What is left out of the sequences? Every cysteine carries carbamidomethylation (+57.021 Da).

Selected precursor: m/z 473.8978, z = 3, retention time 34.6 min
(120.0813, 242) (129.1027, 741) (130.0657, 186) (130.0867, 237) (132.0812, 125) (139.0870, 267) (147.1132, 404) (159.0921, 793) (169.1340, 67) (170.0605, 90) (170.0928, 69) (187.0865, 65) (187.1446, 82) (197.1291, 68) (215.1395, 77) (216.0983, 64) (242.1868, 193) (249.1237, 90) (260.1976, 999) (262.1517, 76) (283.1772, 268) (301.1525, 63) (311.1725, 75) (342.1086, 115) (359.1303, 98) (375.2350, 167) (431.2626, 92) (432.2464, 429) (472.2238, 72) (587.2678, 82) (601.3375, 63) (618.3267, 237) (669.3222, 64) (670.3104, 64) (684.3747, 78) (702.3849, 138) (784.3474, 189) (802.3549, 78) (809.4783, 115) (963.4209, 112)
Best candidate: GGTLKDDDWGN[+0.9840]IK
How sure: confident, 99%
Other possibilities: none
Modified residues: deamidation on N11; Calculated mass: 1418.6678 Da; Precursor error: +2.7 ppm; Protein: Ubiquitin carboxyl-terminal hydrolase 14 (USP14, P54578); Protein's organism: Homo sapiens; Order taken from the database: G1-T3, L4-D8, G10-N11
Marked peaks:
ion	m/z
y2	260.20
W immonium	159.09
y1-18	129.10
y4	432.25
y1	147.11
y1-17	130.09
y5	618.33
y2-18	242.19
b8-18	784.35
internal TL-28	187.14
b8	802.35
internal TL	215.14
b4-18	311.17
internal WGN[+0.9840]I	472.22
internal TL-18	197.13
b7-17	670.31
b7-18	669.32
b3	216.10
y5-17(2+)	301.15

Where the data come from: The sample was prepared from Homo sapiens. The proteins underwent trypsin digestion. These are HCD spectra.